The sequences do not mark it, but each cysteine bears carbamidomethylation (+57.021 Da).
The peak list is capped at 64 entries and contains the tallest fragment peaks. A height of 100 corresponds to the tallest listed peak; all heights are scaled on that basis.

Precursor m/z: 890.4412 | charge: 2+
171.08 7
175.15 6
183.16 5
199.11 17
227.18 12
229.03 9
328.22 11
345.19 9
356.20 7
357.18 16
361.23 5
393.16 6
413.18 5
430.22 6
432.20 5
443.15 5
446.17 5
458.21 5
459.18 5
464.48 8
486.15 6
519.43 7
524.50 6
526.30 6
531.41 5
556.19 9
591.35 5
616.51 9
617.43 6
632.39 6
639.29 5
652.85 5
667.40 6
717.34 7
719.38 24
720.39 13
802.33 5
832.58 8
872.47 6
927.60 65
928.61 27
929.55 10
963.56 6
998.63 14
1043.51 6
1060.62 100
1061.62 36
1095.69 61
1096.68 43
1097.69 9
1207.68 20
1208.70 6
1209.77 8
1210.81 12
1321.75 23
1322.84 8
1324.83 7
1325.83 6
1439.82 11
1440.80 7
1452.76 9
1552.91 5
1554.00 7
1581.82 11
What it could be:
  VVEMNFPMISLSQER 99%
Mods: none
Formula: C77H126N20O24S2
Precursor error: -0.9 ppm
Explained intensity: 37%
Observed mass: 1778.868 Da
Order not shown by the fragments: Q13-E14
Matched peaks: 1060.62: y(9); 719.38: y(6); 1321.75: y(11); 1207.68: y(10); 199.11: b(2); 720.39: b(6); 328.22: b(3); 1581.82: y(13); 1452.76: y(12); 556.19: b(5)-NH3; 1322.84: y(11) 13C; 832.58: y(7); 171.08: a(2); 519.43: y(4); 1208.70: y(10) 13C; 963.56: y(8); 175.15: y(1); 632.39: y(5); 459.18: b(4); 432.20: y(3)

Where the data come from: Sample conditions: organism: enrichment culture (Acetobacterium wieringae and Comamonas sp.); material: cells; medium: H2/bicarbonate minimal medium; treatment: isoprene; time: 10 days. Protease used: trypsin. Mass spectrometer: Orbitrap Fusion Lumos. Fragmentation method: HCD. Fragment masses are of low resolution, good to about 0.5 m/z.